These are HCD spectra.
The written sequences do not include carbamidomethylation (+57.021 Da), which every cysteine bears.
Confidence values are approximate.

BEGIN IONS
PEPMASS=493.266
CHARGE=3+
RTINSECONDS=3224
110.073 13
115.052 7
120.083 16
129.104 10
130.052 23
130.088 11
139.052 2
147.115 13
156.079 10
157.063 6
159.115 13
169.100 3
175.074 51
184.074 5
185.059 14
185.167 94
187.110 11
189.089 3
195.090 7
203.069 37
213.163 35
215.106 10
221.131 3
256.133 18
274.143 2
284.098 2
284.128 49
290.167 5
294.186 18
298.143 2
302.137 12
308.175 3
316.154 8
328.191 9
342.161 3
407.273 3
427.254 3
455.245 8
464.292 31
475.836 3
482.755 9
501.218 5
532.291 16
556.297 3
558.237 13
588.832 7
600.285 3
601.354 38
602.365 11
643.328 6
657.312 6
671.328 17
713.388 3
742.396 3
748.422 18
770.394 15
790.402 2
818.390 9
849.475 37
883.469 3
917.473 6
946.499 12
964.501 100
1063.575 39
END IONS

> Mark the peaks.
imm H = 110.073, imm F = 120.083, y1-H2O = 129.104, y1-NH3 = 130.088, y1 = 147.115, int SV-CO = 159.115, int SV-H2O = 169.100, a2 = 175.074, b2-H2O = 185.059, int VI-CO = 185.167, int SV = 187.110, int HG = 195.090, b2 = 203.069, int VI = 213.163, int VD = 215.106, a3 = 274.143, b3-H2O = 284.128, y2 = 294.186, int VDT-H2O = 298.143, b3 = 302.137, int HGL = 308.175, int VDT = 316.154, int IVD = 328.191, int FHG = 342.161, y3 = 407.273, int FHGL = 455.245, y4 = 464.292, y8²⁺ = 482.755, int DTFH = 501.218, y9²⁺ = 532.291, y10²⁺ = 588.832, y5 = 601.354, y6 = 748.422, y7 = 849.475, y8-H2O = 946.499, y8 = 964.501, y9 = 1063.575

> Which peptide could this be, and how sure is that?
DSVIVDTFHGLFK 0.99

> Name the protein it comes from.
Ubiquitin carboxyl-terminal hydrolase 11 (USP11, P51784), residues 451 to 463; number of other genes with the same peptide: 1.

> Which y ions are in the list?
y1, y2, y3, y4, y5, y6, y7, y8, y9 and y10.